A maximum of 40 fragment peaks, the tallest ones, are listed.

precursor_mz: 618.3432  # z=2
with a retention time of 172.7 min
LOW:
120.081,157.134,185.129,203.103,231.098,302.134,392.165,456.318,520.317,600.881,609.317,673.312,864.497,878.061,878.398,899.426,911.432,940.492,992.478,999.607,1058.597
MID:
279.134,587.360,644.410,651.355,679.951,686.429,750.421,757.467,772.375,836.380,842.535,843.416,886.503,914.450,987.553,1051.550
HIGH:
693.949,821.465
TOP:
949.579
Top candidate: LATEAVMM(+15.99)ILK
Probability: 0.95
Modified residues: oxidation on M8; Elemental formula: C54H98N12O16S2; Theoretical neutral mass: 1234.6665 Da; Precursor mass error: +4.3 ppm; Explained intensity: 36%; Bonds covered: 5 of 10; Protein: T-complex protein 1 subunit delta (BN1205_020320, B6KDJ0); Location: 524-534; Neutral mass: 1234.672 Da; Residues whose order the peaks leave open: L1-A2, T3-E4, M8-K11
Annotated peaks:
a2	157.134
b2	185.129
y4-CH4SO	456.318
y4	520.317
y5-CH4SO	587.360
y5	651.355
y6-CH4SO	686.429
y6	750.421
y7-CH4SO	757.467
y7	821.465
y8-CH4SO	886.503
y9-CH4SO	987.553
y9	1051.550
y10-CH4SO	1058.597

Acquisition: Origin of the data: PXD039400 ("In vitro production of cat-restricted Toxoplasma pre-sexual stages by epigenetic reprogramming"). Organisms in this study: Homo sapiens and Toxoplasma gondii RH. Sample details: strain: RH AP2XII-1 mAID / AP2XI-2 mAID; material: infected human foreskin fibroblast cells; genotype: AP2XII-1 and AP2XI-2 conditional double knockdown (auxin-inducible degron); treatment: indole-3-acetic acid (AP2 depletion); time: 48 h; medium: DMEM with 10% fetal bovine serum. The digesting enzyme was trypsin. Acquisition was done on Q Exactive HF.